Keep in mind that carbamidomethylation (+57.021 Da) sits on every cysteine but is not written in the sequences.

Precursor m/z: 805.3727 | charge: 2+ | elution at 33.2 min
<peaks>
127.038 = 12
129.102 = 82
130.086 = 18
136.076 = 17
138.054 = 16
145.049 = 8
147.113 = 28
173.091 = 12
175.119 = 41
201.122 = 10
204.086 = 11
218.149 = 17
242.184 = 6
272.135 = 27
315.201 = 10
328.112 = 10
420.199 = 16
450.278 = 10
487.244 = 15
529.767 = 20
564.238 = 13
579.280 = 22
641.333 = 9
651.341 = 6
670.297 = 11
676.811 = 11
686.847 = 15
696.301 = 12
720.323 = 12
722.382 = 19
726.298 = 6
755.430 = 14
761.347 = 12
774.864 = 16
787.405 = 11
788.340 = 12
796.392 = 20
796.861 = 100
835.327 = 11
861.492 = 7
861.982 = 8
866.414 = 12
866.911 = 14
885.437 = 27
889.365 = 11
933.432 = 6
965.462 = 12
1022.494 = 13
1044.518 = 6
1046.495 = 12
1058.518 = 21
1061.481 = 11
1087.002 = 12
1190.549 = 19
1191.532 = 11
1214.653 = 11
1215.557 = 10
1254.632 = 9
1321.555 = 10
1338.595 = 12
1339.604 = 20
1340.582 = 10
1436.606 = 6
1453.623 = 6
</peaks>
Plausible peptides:
* RDYEQLQQEMNR (0.99)
Theoretical neutral mass: 1608.7315 Da | Precursor mass error: -0.4 ppm | Bond coverage: 8 of 11 | Observed mass: 1608.731 Da
Peak labels:
y1	175.12
y3	420.20
y8	1046.50
y10	1338.60
y11	1453.62
b2	272.14
b4	564.24
b7	933.43
b8	1061.48
b9	1190.55
b10	1321.56
y6-NH3	788.34
y11-NH3	1436.61
parent-NH3++	796.86
Y immonium	136.08

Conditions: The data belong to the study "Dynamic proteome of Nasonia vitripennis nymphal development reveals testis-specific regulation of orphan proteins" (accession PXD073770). The sample analysed here came from Nasonia vitripennis. Proteins were subjected to digestion with trypsin. The instrument was Q Exactive HF.